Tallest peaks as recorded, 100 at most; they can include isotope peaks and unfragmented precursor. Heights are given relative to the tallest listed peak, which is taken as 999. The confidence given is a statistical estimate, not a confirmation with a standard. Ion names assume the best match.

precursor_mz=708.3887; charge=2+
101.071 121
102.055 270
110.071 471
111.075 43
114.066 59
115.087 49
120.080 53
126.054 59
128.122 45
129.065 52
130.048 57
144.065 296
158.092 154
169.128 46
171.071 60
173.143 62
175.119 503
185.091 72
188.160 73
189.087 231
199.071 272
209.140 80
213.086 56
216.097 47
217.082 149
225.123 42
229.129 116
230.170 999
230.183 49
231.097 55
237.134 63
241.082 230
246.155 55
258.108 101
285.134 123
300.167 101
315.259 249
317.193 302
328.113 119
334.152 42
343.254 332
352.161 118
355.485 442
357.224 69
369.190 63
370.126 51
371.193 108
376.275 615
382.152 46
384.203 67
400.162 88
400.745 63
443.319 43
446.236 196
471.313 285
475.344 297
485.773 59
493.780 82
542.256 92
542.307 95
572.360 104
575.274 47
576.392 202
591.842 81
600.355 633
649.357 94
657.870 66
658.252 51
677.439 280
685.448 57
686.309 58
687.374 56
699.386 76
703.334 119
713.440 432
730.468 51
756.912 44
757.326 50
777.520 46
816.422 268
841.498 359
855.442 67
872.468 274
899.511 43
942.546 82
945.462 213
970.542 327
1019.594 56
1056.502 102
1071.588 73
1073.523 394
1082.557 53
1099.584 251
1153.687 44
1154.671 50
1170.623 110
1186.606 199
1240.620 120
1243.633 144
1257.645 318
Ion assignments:
175.119 y1+
246.155 y2+
317.193 y3+
446.236 y4+
575.274 y5+
703.334 y6+
816.422 y7+
945.462 y8+
1073.523 y9+
343.254 b1+
471.313 b2+
600.355 b3+
713.440 b4+
841.498 b5+
970.542 b6+
1099.584 b7+
1170.623 b8+
158.092 y1-NH3+
229.129 y2-NH3+
300.167 y3-NH3+
686.309 y6-NH3+
1056.502 y9-NH3+
1082.557 b7-NH3+
315.259 a1+
443.319 a2+
572.360 a3+
685.448 a4+
942.546 a6+
1071.588 a7+
699.386 p-H2O++
371.193 internal QEL
101.071 imm Q
102.055 imm E
230.170 whole tag
128.122 reporter ion
First choice: [+229.1629]-LQELQEEAAR
How sure: high
Not ruled out: none found
Modified residues: a TMT 6/10/11-plex tag on the N-terminus
Error: +0.7 ppm
Cleavages seen: 9 of 9
Protein match: GRIP and coiled-coil domain-containing protein 1 (GCC1, Q96CN9)
Protein positions: 320-329
Organism: Homo sapiens
Residues whose order the peaks leave open: none

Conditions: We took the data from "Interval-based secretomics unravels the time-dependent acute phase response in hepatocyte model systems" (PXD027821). Organism: Homo sapiens. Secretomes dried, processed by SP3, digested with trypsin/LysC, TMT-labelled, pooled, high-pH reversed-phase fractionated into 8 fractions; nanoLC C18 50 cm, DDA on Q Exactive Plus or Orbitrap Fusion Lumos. Sample conditions: material: secretome (cell culture supernatant). Enzyme used for proteolysis: trypsin.